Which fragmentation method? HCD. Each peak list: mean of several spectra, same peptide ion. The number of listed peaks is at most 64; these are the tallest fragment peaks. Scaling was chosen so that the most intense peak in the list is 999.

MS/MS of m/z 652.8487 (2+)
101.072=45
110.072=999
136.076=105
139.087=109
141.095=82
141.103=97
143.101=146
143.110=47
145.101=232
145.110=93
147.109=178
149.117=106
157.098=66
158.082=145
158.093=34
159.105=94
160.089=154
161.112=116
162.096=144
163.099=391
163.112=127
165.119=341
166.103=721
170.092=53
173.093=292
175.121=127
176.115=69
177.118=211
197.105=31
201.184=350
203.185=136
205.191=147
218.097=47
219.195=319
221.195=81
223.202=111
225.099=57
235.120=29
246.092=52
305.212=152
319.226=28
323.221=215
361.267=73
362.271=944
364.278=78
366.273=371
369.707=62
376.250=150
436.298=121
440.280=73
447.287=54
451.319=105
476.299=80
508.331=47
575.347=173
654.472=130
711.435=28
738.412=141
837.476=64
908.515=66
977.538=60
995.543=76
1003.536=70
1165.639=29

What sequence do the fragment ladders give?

The precursor at m/z 652.8487, charge 2+, has a neutral mass of 1303.683 Da.

We read the b series from the N-terminus, starting from a proton (1.007):
b1 376.250: +375.243 = A with the terminal +304.21
b2 447.287: +71.037 = A
b3 575.347: +128.060 = Q
b4 738.412: +163.065 = Y
b5 837.476: +99.064 = V
b6 908.515: +71.039 = A
b7 995.543: +87.028 = S
From: last b ion; to: whole peptide (MH+ - H2O); difference: 291.14 = perhaps Q + Y (order unknown)

Sequence with mass gaps: (itraq8)-AAQYVAS<gap 291.14>.

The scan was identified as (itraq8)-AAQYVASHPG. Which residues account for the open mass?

291.14 Da is HPG, whose residues add up to 291.133.
Calculated mass 1303.683 Da; observed 1303.683 Da.

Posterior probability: 99%
Identified fragments: 101.072: imm(Q), 110.072: imm(H), 136.076: imm(Y), 173.093: y2, 305.212: cleaved tag, 376.250: b1, 447.287: b2, 575.347: b3, 738.412: b4, 837.476: b5, 908.515: b6, 977.538: b7-H2O, 995.543: b7